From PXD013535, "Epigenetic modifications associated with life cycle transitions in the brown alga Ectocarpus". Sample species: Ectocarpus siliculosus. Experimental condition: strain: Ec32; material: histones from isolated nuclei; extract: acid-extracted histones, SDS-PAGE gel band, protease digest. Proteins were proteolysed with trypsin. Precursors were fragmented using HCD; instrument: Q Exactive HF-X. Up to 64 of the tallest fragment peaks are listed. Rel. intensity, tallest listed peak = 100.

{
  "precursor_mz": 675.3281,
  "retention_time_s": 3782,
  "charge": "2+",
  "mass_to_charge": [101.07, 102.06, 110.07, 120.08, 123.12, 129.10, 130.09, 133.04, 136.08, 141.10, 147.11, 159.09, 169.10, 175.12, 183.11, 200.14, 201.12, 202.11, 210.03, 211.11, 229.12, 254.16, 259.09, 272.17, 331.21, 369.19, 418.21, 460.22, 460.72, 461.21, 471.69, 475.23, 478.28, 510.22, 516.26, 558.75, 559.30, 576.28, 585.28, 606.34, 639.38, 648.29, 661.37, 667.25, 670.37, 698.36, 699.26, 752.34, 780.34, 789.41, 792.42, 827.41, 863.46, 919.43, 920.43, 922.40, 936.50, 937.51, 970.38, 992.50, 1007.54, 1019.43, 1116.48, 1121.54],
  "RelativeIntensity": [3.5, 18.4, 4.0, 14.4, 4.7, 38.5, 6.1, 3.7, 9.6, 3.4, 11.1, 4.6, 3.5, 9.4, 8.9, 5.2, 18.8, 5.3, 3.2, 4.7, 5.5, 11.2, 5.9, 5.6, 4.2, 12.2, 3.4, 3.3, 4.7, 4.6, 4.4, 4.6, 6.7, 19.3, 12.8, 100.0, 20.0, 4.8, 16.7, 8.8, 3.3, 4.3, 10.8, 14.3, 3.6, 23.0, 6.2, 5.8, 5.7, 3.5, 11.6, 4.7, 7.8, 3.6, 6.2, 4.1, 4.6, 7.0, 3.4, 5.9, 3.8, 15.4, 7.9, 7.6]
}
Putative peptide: EVEEAWQFGVR (confidence 99%)
Modified residues: none | Elemental formula: C61H88N16O19 | Calculated monoisotopic mass: 1348.6412 Da | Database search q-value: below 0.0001 | Protein match: Delta-aminolevulinic acid dehydratase (ALAD, D8LEC7) | Position in protein: 146-156 | Taxon: Ectocarpus siliculosus | Neutral mass: 1348.642 Da | Order not fixed by the main ion series: E1-V2, G9-V10
Peak annotations: 101.07 is imm. Q | 102.06 is a1 | 120.08 is imm. F | 159.09 is imm. W | 175.12 is y1 | 201.12 is a2 | 211.11 is b2-H2O | 229.12 is b2 | 331.21 is y3 | 478.28 is y4 | 606.34 is y5 | 792.42 is y6 | 863.46 is y7 | 992.50 is y8 | 1019.43 is b8 | 1121.54 is y9